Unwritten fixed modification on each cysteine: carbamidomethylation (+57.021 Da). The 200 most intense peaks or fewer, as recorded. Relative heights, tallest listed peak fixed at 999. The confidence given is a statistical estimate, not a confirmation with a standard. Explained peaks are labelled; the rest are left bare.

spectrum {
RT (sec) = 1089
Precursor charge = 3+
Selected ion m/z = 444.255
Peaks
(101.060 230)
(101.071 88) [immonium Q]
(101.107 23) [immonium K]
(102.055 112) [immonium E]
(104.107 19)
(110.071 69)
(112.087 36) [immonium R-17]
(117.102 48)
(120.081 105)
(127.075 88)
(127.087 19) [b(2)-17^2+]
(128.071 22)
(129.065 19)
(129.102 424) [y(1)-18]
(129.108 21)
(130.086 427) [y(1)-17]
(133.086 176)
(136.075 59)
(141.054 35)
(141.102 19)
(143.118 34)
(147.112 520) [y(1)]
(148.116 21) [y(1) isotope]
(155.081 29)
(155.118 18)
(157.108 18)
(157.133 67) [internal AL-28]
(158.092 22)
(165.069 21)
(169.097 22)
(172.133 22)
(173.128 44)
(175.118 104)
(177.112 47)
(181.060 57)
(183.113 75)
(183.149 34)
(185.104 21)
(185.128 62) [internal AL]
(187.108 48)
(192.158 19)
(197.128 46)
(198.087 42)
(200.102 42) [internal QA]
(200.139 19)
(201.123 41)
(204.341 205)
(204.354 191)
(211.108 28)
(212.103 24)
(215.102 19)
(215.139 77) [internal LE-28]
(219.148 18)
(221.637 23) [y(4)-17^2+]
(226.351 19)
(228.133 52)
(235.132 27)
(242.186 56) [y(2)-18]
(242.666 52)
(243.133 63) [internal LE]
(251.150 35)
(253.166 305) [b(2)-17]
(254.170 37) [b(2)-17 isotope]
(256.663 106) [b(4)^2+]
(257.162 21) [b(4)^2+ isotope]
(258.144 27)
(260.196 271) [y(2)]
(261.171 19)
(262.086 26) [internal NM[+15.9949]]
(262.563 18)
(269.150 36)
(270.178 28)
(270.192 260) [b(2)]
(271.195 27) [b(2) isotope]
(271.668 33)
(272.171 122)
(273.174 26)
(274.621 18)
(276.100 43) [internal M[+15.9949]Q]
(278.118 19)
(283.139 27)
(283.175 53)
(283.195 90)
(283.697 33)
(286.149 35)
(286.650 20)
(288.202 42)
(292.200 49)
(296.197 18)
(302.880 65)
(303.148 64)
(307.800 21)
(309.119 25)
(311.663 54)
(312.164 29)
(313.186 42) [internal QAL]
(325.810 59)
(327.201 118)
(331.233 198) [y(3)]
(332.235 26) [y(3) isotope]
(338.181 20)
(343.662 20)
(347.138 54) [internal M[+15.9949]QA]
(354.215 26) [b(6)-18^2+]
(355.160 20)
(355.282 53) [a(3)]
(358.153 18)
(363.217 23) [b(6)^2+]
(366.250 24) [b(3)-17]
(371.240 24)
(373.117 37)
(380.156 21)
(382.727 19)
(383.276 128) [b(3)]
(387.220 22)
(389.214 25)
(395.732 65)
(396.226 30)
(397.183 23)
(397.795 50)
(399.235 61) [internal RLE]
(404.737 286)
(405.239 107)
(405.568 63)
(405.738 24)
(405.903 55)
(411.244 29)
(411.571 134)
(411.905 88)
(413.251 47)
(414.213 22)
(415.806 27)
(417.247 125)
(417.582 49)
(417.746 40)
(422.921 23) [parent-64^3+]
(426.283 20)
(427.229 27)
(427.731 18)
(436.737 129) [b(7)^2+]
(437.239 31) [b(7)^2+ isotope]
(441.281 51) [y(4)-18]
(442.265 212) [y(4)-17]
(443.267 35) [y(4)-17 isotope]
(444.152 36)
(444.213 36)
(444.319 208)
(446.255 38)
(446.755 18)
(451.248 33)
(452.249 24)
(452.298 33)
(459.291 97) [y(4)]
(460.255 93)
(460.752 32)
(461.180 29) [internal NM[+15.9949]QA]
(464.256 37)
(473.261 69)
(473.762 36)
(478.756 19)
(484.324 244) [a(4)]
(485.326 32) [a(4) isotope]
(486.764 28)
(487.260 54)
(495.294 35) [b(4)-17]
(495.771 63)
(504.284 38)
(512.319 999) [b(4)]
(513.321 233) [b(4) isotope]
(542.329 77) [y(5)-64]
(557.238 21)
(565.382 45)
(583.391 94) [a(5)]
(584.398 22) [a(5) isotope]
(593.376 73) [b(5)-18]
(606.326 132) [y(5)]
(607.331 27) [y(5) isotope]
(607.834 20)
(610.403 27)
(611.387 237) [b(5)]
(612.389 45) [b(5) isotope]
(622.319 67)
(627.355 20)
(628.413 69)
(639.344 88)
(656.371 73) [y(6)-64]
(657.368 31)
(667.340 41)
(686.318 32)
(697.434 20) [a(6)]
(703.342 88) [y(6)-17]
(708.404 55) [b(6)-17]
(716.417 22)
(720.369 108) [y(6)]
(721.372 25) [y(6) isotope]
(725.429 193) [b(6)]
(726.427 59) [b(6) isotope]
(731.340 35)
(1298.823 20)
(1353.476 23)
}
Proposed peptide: LRLEVNM[+15.9949]QALK
Match confidence: 99%
Alternative assignments: nothing close
Modified residues: oxidation on M7
Chemical formula: C57H103N17O17S
Matched intensity: 53%
Backbone bonds with an ion: 9 of 10
Taxon: Mus musculus
Neutral mass: 1329.743 Da
Order taken from the database: L1-R2

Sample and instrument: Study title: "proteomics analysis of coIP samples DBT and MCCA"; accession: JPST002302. The sample was obtained from Mus musculus. Experimental condition: treatment: IgG control pull-down. The proteins had been digested by trypsin. Run on Q Exactive, fragmented with HCD.